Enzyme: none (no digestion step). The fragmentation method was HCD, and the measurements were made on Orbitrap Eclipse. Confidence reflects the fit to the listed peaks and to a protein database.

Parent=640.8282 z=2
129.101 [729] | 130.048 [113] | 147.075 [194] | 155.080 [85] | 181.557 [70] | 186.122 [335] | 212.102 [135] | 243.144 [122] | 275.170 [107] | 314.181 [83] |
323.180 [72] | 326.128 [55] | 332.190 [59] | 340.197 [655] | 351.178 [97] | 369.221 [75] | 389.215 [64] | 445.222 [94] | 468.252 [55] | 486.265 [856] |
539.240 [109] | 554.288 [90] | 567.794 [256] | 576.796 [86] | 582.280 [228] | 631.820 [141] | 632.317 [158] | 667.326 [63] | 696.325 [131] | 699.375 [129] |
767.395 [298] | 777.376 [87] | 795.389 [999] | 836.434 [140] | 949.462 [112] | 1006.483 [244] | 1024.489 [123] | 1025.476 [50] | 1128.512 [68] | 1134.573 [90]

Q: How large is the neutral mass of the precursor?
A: Take the m/z, subtract 1.00728, multiply what remains by 2, and you get 1279.642 Da.

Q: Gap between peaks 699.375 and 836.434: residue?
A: The residue mass of histidine (H) is 137.059, which matches the gap of 137.059.

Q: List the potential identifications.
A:
1. AGKGMHGGVPGGKQ | confident, 99%

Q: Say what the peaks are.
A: 147.075: y1; 275.170: y2; 332.190: y3; 389.215: y4; 486.265: y5; 699.375: y8; 836.434: y9; 1024.489: y11; 576.796: y12++; 314.181: b4; 445.222: b5; 582.280: b6; 696.325: b8; 795.389: b9; 949.462: b11; 1006.483: b12; 1134.573: b13; 567.794: b13++; 130.048: y1-NH3; 777.376: b9-H2O; 554.288: a6; 767.395: a9; 631.820: p-H2O++; 632.317: p-NH3++; 155.080: internal PG; 186.122: internal GK; 212.102: internal PGG; 243.144: internal GKG; 326.128: internal GMH; 340.197: internal PGGK; 351.178: internal HGGV

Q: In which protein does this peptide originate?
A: Extracellular glycoprotein lacritin (LACRT, Q9GZZ8), residues 102 to 115.

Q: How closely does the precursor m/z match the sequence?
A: The error is -2.9 ppm relative to the theoretical m/z of 640.8300.

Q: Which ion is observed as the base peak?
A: m/z 795.389 represents b9, namely the first 9 residues (AGKGMHGGV), charge 1+.